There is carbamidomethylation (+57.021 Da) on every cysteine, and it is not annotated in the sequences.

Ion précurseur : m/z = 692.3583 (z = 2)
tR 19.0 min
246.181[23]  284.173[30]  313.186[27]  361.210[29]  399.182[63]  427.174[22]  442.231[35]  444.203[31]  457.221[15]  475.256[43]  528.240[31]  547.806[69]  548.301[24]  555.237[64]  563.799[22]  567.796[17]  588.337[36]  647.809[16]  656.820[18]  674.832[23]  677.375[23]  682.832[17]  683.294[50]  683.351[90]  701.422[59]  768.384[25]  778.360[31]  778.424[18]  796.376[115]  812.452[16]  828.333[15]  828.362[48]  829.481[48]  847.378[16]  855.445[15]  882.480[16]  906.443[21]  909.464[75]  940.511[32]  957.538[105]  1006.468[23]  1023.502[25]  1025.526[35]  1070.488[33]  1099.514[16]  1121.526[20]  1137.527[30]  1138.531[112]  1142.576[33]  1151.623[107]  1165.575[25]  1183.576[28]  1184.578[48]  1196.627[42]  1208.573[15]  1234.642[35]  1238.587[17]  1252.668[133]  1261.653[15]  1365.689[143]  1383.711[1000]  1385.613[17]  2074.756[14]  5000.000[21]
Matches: {"MTGHQQLINDVK": 0.99}
Modified residues: none; Mass error: +3.2 ppm; Bonds covered: 10 of 11; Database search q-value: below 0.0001; Neutral mass: 1382.702 Da; Order taken from the database: V11-K12
Assigned peaks:
246.18 → y2
361.21 → y3
399.18 → a4
427.17 → b4
442.23 → int. INDV
475.26 → y4
547.81 → y9++
555.24 → b5
567.80 → y10-NH3++
588.34 → y5
683.29 → b6
683.35 → p-H2O++
701.42 → y6
768.38 → a7
778.36 → b7-H2O
796.38 → b7
812.45 → y7-NH3
829.48 → y7
909.46 → b8
940.51 → y8-NH3
957.54 → y8
1006.47 → b9-NH3
1023.50 → b9
1138.53 → b10
1151.62 → y10
1234.64 → y11-H2O
1252.67 → y11
1383.71 → p

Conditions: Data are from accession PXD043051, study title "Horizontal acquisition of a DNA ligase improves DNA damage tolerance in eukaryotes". The sample under study is from Adineta vaga. Recorded for this sample: material: whole animal soluble protein extract. Enzymatic digestion was performed using trypsin. The mass spectrometer used for acquisition was timsTOF Pro.